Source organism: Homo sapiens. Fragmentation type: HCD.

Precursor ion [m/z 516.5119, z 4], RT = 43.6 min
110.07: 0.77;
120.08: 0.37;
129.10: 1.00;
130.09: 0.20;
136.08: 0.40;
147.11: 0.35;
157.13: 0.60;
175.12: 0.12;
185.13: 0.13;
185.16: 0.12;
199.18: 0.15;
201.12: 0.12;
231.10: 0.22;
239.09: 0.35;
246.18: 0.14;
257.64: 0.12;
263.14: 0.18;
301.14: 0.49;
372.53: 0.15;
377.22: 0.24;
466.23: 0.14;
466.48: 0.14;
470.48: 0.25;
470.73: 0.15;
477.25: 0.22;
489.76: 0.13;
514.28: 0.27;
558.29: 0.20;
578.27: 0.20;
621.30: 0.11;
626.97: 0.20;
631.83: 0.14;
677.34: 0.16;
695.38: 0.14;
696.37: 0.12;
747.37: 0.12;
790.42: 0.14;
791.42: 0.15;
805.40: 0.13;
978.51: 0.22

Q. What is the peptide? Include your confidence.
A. ALKEETEFHSTLYHMVK (99%)

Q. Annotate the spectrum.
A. [(129.10, "y1-H2O"), (110.07, "H immonium"), (157.13, "a2"), (136.08, "Y immonium"), (120.08, "F immonium"), (147.11, "y1"), (514.28, "y4"), (470.48, "y15⁴⁺"), (377.22, "y3"), (978.51, "y8"), (231.10, "int ET"), (558.29, "y9²⁺"), (626.97, "y15³⁺"), (130.09, "y1-NH3"), (578.27, "b10-NH3²⁺"), (677.34, "y5"), (372.53, "y9³⁺"), (470.73, "y15⁴⁺ M+1"), (246.18, "y2"), (466.23, "b8-NH3²⁺"), (790.42, "y6"), (185.13, "b2"), (489.76, "y8²⁺"), (257.64, "y4²⁺")]